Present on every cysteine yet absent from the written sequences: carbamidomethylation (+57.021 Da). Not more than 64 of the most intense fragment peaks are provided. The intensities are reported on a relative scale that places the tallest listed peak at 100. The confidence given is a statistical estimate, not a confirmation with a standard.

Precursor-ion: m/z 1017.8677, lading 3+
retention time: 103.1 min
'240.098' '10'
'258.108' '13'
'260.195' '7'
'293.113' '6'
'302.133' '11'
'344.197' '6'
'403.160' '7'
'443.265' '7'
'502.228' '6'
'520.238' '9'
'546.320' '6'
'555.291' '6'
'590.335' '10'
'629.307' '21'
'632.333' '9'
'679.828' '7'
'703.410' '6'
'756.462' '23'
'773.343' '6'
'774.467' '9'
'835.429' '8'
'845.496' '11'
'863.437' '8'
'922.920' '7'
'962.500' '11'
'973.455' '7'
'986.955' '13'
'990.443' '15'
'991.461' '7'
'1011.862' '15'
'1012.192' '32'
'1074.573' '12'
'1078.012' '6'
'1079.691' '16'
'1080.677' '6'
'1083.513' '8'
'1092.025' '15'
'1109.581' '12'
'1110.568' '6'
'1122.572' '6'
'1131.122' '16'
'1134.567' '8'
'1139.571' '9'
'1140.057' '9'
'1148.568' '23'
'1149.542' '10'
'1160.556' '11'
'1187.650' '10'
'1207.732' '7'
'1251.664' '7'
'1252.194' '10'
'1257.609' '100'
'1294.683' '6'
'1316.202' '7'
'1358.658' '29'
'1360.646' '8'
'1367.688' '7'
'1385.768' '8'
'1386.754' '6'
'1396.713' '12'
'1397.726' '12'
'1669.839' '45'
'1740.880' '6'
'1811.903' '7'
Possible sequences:
  EQYEQILAFVQGTVAEGAPIIPISAQLK with a calcium ion in place of two protons (+37.947 Da) (unlocalised): low
Precursor neutral mass: 3050.581 Da
Interpreted peaks:
precursor-NH3+++	1012.192
y7	756.462
y22++	1131.122
y10	1079.691
precursor-H2O+++	1011.862
b2	258.108
y26++	1397.726
y21++	1074.573
b2-H2O	240.098
y23++	1187.650
y2	260.195
b3-H2O	403.160
y24++	1251.664
y12	1207.732
y25++	1316.202
y5	546.320
b6-H2O	773.343

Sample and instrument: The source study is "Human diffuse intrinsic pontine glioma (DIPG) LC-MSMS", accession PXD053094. The sample under study is from Homo sapiens. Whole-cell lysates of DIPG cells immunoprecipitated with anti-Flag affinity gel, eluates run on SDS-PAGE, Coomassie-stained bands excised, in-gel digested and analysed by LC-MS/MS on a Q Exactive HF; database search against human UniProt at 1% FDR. Recorded for this sample: material: anti-Flag immunoprecipitate from whole-cell lysate; extract: Flag affinity pull-down, SDS-PAGE gel bands. Digestion of the proteins employed trypsin. The mass spectrometer used was Q Exactive HF, with HCD as the fragmentation method.